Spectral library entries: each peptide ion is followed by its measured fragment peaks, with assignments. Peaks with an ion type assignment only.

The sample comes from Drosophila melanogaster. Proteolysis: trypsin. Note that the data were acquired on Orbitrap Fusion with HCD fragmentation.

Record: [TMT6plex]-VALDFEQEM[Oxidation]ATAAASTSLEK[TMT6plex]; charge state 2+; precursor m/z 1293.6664
230.169 100 cleaved tag
258.108 7 internal EQ
301.243 26 a1
329.238 43 b1
372.280 6 a2
376.275 44 y1
400.275 46 b2
485.365 6 a3
505.318 24 y2
513.360 22 b3
618.401 16 y3
628.386 89 b4
705.433 20 y4
747.461 9 a5
775.453 19 b5
806.482 14 y5
876.501 10 a6
893.513 24 y6
904.497 33 b6
964.550 20 y7
1004.561 7 a7
1032.556 17 b7
1035.587 16 y8
1106.625 20 y9
1133.606 9 a8
1161.597 21 b8
1207.672 14 y10
1244.641 7 b9-CH4SO
1278.707 10 y11
1315.666 5 b10-CH4SO
1316.672 6 b10-CH4SO isotope
1361.744 10 y12-CH4SO
1490.788 6 y13-CH4SO
1618.842 5 y14-CH4SO
1619.850 6 y14-CH4SO isotope
Confidence in the match: 0.99

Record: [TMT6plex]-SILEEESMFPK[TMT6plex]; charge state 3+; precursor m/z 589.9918
120.081 52 immonium F
230.169 17 cleaved tag
237.168 17 y2 2+
241.082 8 internal EE-H2O
245.128 2 internal FP
259.092 5 internal EE
310.702 2 y3 2+
317.202 7 b1
376.275 32 y1
402.291 2 a2
412.276 2 b2-H2O
430.287 16 b2
473.329 100 y2
515.373 2 a3
543.371 28 b3
620.397 14 y3
644.418 5 a4
672.413 38 b4
773.461 5 a5
783.445 3 b5-H2O
801.456 33 b5
838.472 2 y5
902.505 5 a6
912.487 2 b6-H2O
930.498 24 b6
989.538 6 a7
999.520 24 b7-H2O
1017.529 19 b7
1130.559 2 b8-H2O
Confidence in the match: 0.99

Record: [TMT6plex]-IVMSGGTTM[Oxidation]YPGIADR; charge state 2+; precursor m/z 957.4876
136.076 8 immonium Y
158.092 7 y1-NH3
175.119 64 y1
230.170 100 cleaved tag
268.165 7 internal PGI
315.259 44 a1
339.202 5 internal PGIA
343.254 65 b1
344.156 5 y3-NH3
361.182 5 y3
414.327 12 a2
442.322 46 b2
454.229 6 internal PGIAD
573.363 21 b3
611.313 10 y6-NH3
628.340 17 y6
660.395 10 b4
717.416 5 b5
774.438 7 b6
791.403 6 y7
874.439 4 y8-CH4SO
1059.573 9 b9-CH4SO
1060.571 9 b9-CH4SO isotope
1190.579 7 y12-CH4SO
1191.580 10 y12-CH4SO isotope
1222.634 4 b10-CH4SO
1277.609 13 y13-CH4SO
1408.651 11 y14-CH4SO
1507.717 11 y15-CH4SO
Confidence in the match: 0.99